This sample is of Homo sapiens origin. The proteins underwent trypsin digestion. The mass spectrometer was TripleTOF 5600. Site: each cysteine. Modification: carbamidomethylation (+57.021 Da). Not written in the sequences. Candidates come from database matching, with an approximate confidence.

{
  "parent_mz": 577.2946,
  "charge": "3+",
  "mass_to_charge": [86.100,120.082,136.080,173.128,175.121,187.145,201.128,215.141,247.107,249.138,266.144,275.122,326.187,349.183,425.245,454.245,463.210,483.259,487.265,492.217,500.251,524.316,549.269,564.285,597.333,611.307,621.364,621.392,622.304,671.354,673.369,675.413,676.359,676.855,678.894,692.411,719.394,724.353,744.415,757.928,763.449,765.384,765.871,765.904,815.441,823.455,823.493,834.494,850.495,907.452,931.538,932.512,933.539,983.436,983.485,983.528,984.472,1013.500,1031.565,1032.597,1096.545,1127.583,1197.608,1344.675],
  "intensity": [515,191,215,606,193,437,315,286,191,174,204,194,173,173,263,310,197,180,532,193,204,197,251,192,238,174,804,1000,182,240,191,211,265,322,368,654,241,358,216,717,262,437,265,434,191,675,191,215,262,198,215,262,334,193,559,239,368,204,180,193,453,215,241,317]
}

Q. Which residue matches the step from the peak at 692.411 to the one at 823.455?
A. The interval measures 131.044 and matches methionine (M), residue mass 131.040.

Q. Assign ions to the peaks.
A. immonium F (120.08), a2+ (173.13), y1+ (175.12), y5+ (621.39), y6+ (692.41), y13++ (765.38), y7+ (823.46), b8+ (907.45), y8+ (983.49), y10+ (1197.61), y11+ (1344.68)

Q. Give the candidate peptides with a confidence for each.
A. {"TVGQFTLCMAPVHLR": 0.99}